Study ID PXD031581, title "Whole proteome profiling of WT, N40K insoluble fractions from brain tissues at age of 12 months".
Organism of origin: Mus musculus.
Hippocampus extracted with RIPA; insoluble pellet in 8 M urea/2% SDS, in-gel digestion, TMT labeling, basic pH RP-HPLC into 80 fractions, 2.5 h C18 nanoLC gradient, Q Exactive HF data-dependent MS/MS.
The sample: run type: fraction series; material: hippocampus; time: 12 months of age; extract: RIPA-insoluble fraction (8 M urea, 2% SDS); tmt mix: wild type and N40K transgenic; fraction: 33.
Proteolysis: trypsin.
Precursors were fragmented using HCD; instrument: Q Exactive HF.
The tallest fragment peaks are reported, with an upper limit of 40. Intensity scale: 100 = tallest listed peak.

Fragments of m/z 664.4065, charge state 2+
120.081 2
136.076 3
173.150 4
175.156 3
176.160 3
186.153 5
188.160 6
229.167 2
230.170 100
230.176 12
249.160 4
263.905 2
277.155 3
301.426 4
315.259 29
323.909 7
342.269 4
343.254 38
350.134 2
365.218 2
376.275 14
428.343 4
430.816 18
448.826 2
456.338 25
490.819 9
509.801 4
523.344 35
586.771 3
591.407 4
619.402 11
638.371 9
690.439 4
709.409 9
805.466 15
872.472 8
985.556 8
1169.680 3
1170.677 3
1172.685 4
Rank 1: [TMT6plex]-ILYADFK[TMT6plex] (0.99)
Elemental formula: C59[13C]8H104N10[15N]2O15
Calculated mass: 1326.7953 Da
Precursor error: +2.4 ppm
Intensity explained: 77%
Order not shown by the fragments: none
Assigned peaks:
* 120.081 = imm(F)
* 136.076 = imm(Y)
* 230.170 = tag ion
* 249.160 = LY-CO internal
* 277.155 = LY internal
* 315.259 = a1
* 343.254 = b1
* 350.134 = YAD internal
* 376.275 = y1
* 428.343 = a2
* 456.338 = b2
* 523.344 = y2
* 591.407 = a3
* 619.402 = b3
* 638.371 = y3
* 690.439 = b4
* 709.409 = y4
* 805.466 = b5
* 872.472 = y5
* 985.556 = y6